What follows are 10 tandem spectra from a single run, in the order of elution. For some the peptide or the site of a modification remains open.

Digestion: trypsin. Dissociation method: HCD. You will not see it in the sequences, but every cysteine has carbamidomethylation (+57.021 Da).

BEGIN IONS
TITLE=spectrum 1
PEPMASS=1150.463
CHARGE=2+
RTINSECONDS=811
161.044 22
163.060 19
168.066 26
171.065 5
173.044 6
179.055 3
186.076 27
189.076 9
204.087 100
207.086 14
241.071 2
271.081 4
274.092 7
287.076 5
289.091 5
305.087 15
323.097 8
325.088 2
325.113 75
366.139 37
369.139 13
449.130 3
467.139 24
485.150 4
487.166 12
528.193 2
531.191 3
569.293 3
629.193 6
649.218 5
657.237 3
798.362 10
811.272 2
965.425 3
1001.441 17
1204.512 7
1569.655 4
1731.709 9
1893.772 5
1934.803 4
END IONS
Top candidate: unassigned

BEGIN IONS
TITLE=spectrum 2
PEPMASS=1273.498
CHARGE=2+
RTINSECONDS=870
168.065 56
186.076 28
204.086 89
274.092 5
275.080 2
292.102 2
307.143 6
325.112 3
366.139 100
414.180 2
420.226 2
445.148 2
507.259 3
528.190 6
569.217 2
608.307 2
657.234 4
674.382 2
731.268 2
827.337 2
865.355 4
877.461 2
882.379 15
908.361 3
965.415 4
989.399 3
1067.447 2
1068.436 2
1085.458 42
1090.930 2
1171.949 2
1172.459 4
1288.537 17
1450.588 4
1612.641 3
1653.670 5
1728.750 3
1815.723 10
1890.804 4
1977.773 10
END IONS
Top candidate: CNTSLCK with an N-glycan of about 1664 Da, composition not settled
Confidence: 90%
Marked peaks:
y(2)	307.143
y(3)	420.226
y(4)	507.259
y(5)	608.307
b(2)	275.080
b(4)-H2O	445.148
HexNAc-2H2O	168.065
HexNAc-H2O	186.076
HexNAc	204.086
HexHexNAc	366.139
Hex2HexNAc	528.190
Y0	882.379
Y1	1085.458
Y2	1288.537
Y3	1450.588
Y4	1612.641

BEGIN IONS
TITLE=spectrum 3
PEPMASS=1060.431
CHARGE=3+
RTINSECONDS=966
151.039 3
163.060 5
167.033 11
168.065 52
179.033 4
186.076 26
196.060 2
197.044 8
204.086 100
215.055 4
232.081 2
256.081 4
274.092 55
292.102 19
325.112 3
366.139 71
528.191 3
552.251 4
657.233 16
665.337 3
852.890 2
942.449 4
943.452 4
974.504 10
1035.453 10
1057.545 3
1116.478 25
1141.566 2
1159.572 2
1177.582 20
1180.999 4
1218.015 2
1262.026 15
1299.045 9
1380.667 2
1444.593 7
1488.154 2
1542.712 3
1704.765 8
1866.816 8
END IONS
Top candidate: N[Glycan:HexNAc4Hex5NeuAc2]QTHAIYK
Confidence: 90%
Matched intensity: 74%
Order taken from the database: N1-A5, Y7-K8
Marked peaks:
b(5)	552.251
b(6)	665.337
HexNAc-2H2O	168.065
HexNAc-H2O	186.076
HexNAc	204.086
NeuAc-H2O	274.092
NeuAc	292.102
HexHexNAc	366.139
Hex2HexNAc	528.191
HexHexNAcNeuAc	657.233
Y4++	852.890
Y0	974.504
Y1	1177.582
Y2	1380.667
Y3	1542.712
Y4	1704.765
Y5	1866.816

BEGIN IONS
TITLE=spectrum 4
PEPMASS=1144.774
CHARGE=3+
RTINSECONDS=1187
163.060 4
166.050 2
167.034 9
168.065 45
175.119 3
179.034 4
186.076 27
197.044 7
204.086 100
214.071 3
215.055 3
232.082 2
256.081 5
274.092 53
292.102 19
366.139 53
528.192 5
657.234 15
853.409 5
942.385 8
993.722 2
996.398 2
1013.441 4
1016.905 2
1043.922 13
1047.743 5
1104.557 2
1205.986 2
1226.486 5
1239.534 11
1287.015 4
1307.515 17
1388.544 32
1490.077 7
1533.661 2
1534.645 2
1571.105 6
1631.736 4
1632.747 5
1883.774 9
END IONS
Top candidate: GPN[Glycan:HexNAc3Hex4NeuAc1]CSEPECPGNCHLR
Confidence: 90%
Matched intensity: 84%
Order taken from the database: G1-E6, P7-E8, P10-L15
Marked peaks:
y(1)	175.119
y(7)	853.409
y(8)	1013.441
y(10)	1239.534
y(8)-NH3	996.398
HexNAc-2H2O	168.065
HexNAc-H2O	186.076
HexNAc	204.086
NeuAc-H2O	274.092
NeuAc	292.102
HexHexNAc	366.139
Hex2HexNAc	528.192
HexHexNAcNeuAc	657.234
Y0++	942.385
Y1++	1043.922
Y3++	1226.486
Y4++	1307.515
Y5++	1388.544
Y0	1883.774

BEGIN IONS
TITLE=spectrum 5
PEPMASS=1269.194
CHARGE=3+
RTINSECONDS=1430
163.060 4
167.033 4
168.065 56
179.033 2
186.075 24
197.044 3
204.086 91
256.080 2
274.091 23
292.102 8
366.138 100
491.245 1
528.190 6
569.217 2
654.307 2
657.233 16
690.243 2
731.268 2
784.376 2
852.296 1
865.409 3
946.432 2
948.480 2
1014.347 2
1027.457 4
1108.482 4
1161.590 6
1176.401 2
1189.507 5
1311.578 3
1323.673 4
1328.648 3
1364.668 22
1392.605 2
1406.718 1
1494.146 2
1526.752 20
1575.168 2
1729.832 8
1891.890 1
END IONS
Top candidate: IVN[Glycan:HexNAc6Hex6NeuAc1]ETLYENTK
Confidence: 90%
Matched intensity: 83%
Order taken from the database: I1-L6, E8-K11
Marked peaks:
y(4)	491.245
y(5)	654.307
HexNAc-2H2O	168.065
HexNAc-H2O	186.075
HexNAc	204.086
NeuAc-H2O	274.091
NeuAc	292.102
HexHexNAc	366.138
Hex2HexNAc	528.190
HexHexNAcNeuAc	657.233
Y2++	865.409
Y3++	946.432
Y4++	1027.457
Y5++	1108.482
Y0	1323.673
Y1	1526.752
Y2	1729.832
Y3	1891.890

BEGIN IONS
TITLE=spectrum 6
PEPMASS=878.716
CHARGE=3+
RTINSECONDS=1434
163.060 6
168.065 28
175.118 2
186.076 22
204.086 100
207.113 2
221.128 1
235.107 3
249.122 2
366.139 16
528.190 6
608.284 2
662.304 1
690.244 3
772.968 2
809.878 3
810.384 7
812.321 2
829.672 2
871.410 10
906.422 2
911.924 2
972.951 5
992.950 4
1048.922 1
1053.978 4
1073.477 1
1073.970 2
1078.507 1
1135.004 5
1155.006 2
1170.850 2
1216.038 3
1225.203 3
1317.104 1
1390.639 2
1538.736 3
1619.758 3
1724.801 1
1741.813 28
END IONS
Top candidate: AYVCGIQNSVSAN[Glycan:HexNAc3Hex3]R
Confidence: 90%
Matched intensity: 80%
Order taken from the database: A1-Y2, V3-N8, S9-N13
Marked peaks:
y(1)	175.118
b(2)	235.107
b(8)	906.422
a(2)	207.113
HexNAc-2H2O	168.065
HexNAc-H2O	186.076
HexNAc	204.086
HexHexNAc	366.139
Hex2HexNAc	528.190
Y1++	871.410
Y2++	972.951
Y3++	1053.978
Y4++	1135.004
Y5++	1216.038
Y0	1538.736
Y1	1741.813

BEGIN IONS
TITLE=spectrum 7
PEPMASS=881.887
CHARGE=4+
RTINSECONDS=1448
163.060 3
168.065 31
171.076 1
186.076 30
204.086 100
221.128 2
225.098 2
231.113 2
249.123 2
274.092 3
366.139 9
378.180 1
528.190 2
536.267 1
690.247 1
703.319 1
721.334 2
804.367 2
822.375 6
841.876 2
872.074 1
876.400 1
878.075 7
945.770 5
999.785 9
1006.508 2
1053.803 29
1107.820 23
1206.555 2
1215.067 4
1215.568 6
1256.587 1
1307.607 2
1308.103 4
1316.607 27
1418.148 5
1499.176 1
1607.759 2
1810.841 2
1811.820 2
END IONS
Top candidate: FTFTSHTPGEHQICLHSN[Glycan:HexNAc3Hex3]STK
Confidence: 90%
Matched intensity: 91%
Order taken from the database: F1-T2, F3-H6, P8-H16, S17-K21
Marked peaks:
y(5)	536.267
y(14)	1607.759
b(2)	249.123
b(6)	721.334
b(7)	822.375
y(11)-NH3	1307.607
b(2)-H2O	231.113
b(3)-H2O	378.180
b(6)-H2O	703.319
a(2)	221.128
HexNAc-2H2O	168.065
HexNAc-H2O	186.076
HexNAc	204.086
HexHexNAc	366.139
Hex2HexNAc	528.190
Y1+++	878.075
Y2+++	945.770
Y3+++	999.785
Y4+++	1053.803
Y5+++	1107.820
Y0++	1215.067
Y1++	1316.607
Y2++	1418.148
Y3++	1499.176
int. SH	225.098
Y0++ isotope	1215.568

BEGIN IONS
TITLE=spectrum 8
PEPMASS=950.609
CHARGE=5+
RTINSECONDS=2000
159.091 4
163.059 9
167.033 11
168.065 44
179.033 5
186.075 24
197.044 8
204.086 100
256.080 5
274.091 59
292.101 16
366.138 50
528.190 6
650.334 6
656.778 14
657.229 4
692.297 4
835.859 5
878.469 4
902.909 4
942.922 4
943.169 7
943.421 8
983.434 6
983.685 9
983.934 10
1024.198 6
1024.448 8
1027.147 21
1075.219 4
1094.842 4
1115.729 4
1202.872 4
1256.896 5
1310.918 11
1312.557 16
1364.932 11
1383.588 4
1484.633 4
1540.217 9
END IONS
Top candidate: AEIHGGSLIN[Glycan:HexNAc3Hex6NeuAc1]LTWTAPGDDYDHGTAHK
Confidence: 90%
Matched intensity: 78%
Order taken from the database: A1-I9, L11-T12, P16-D21, H22-K27
Marked peaks:
y(6)	650.334
y(12)	1312.557
y(12)++	656.778
y(13)	1383.588
y(13)++	692.297
y(14)	1484.633
y(15)++	835.859
y(17)++	942.922
b(9)	878.469
HexNAc-2H2O	168.065
HexNAc-H2O	186.075
HexNAc	204.086
NeuAc-H2O	274.091
NeuAc	292.101
HexHexNAc	366.138
Hex2HexNAc	528.190
HexHexNAcNeuAc	657.229
Y1+++	1027.147
Y2+++	1094.842
Y4+++	1202.872
Y5+++	1256.896
Y1++	1540.217
immonium W	159.091
y(17)++ isotope	943.421

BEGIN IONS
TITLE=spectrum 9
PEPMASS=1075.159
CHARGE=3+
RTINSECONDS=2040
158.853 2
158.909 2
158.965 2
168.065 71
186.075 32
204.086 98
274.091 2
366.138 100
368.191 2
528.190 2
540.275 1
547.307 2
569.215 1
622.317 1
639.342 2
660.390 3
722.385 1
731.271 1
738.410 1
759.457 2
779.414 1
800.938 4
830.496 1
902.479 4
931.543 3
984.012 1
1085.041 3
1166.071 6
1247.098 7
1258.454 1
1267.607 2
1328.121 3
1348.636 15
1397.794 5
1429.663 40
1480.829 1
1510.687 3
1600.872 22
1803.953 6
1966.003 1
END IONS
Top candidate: VPGN[Glycan:HexNAc5Hex5]VTAVLGETLK
Confidence: 90%
Matched intensity: 80%
Order taken from the database: V1-N4, G10-K14
Marked peaks:
y(5)	547.307
y(6)	660.390
y(7)	759.457
y(8)	830.496
y(9)	931.543
b(4)	368.191
b(7)	639.342
b(8)	738.410
b(7)-NH3	622.317
HexNAc-2H2O	168.065
HexNAc-H2O	186.075
HexNAc	204.086
HexHexNAc	366.138
Hex2HexNAc	528.190
Y1++	800.938
Y2++	902.479
Y0	1397.794
Y1	1600.872
Y2	1803.953
Y3	1966.003
int. PGNVTA	540.275

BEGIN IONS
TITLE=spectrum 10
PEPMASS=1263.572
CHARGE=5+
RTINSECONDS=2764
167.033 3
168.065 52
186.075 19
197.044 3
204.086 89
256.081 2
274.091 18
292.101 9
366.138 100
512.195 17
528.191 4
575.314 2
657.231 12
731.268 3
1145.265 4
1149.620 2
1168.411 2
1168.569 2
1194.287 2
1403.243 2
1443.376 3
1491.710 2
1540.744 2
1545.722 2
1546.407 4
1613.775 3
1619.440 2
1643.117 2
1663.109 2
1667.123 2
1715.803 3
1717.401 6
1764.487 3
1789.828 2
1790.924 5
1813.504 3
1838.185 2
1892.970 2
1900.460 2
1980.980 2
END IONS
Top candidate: not identified